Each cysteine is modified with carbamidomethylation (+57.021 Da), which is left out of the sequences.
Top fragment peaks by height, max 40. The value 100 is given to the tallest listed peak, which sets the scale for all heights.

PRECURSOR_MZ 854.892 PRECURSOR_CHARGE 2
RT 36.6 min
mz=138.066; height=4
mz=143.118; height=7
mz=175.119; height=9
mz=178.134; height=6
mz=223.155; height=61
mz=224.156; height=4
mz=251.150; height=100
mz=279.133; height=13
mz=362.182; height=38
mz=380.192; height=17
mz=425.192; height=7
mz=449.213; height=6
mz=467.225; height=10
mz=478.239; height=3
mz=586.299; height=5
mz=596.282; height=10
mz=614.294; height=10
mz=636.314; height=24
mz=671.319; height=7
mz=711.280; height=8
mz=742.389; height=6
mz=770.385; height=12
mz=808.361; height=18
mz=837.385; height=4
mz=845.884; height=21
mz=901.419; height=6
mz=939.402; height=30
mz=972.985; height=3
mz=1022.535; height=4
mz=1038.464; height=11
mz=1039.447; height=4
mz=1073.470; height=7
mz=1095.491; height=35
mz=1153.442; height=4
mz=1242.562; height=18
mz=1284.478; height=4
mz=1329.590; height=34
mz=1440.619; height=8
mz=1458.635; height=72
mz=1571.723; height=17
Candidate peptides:
1) HLESFGVMGDSATAMR	99%
PTMs: none | Theoretical neutral mass: 1707.7709 Da | Matched intensity: 90% | Bond coverage: 11 of 15 | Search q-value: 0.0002 | Precursor neutral mass: 1707.769 Da
Identified fragments: 175.119 y1; 478.239 y4; 636.314 y6; 808.361 y8; 939.402 y9; 1038.464 y10; 1095.491 y11; 1242.562 y12; 1329.590 y13; 1458.635 y14; 1571.723 y15; 251.150 b2; 380.192 b3; 467.225 b4; 614.294 b5; 671.319 b6; 770.385 b7; 901.419 b8; 1073.470 b10; 1440.619 y14-H2O; 362.182 b3-H2O; 449.213 b4-H2O; 596.282 b5-H2O; 223.155 a2; 586.299 a5; 742.389 a7; 845.884 precursor-H2O 2+; 224.156 a2 M+1

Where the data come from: Sample species: Psylliodes chrysocephalus. Sample conditions: material: whole body, adult females (pool of 4). Cleaved with trypsin. Fragment spectra were generated by HCD and measured on Q Exactive.